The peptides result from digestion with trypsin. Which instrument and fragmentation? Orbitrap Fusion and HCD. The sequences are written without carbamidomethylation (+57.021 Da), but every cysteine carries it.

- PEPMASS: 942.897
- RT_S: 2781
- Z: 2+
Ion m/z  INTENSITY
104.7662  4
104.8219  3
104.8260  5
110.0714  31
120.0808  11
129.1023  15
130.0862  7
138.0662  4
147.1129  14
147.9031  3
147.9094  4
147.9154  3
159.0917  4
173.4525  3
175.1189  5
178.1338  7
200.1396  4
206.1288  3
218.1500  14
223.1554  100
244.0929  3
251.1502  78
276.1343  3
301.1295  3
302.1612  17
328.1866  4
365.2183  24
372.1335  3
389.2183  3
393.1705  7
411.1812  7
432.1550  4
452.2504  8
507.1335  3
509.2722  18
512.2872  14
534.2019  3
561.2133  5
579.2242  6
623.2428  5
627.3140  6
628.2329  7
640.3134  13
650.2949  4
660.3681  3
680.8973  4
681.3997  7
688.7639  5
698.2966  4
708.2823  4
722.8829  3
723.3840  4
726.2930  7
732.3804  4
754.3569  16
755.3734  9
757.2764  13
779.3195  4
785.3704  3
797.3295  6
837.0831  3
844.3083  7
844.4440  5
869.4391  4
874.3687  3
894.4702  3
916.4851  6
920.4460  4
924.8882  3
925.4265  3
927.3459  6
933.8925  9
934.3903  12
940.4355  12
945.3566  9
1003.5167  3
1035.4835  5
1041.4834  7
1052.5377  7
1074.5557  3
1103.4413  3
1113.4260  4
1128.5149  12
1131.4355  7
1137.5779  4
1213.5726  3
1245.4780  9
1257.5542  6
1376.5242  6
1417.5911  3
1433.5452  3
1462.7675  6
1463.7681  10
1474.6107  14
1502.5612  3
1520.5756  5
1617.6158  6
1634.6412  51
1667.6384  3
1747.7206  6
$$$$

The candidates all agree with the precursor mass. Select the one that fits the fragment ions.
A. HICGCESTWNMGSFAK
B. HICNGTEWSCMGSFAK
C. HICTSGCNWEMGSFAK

It's A: HICGCESTWNMGSFAK.

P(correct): 0.99
Peak identities: 110.0714 imm H | 120.0808 imm F | 129.1023 y1-H2O | 130.0862 y1-NH3 | 147.1129 y1 | 159.0917 imm W | 200.1396 y2-H2O | 218.1500 y2 | 223.1554 a2 | 251.1502 b2 | 301.1295 internal WN | 365.2183 y3 | 393.1705 b3-H2O | 411.1812 b3 | 452.2504 y4 | 507.1335 internal CGCE | 509.2722 y5 | 623.2428 b10++ | 628.2329 b5 | 640.3134 y6 | 688.7639 b11++ | 754.3569 y7 | 757.2764 b6 | 844.3083 b7 | 874.3687 y15++ | 927.3459 b8-H2O | 933.8925 prec-H2O++ | 934.3903 prec-NH3++ | 940.4355 y8 | 945.3566 b8 | 1041.4834 y9 | 1103.4413 a9 | 1113.4260 b9-H2O | 1128.5149 y10 | 1131.4355 b9 | 1245.4780 b10 | 1257.5542 y11 | 1376.5242 b11 | 1417.5911 y12 | 1433.5452 b12 | 1474.6107 y13 | 1502.5612 b13-H2O | 1520.5756 b13 | 1617.6158 y14-NH3 | 1634.6412 y14 | 1667.6384 b14 | 1747.7206 y15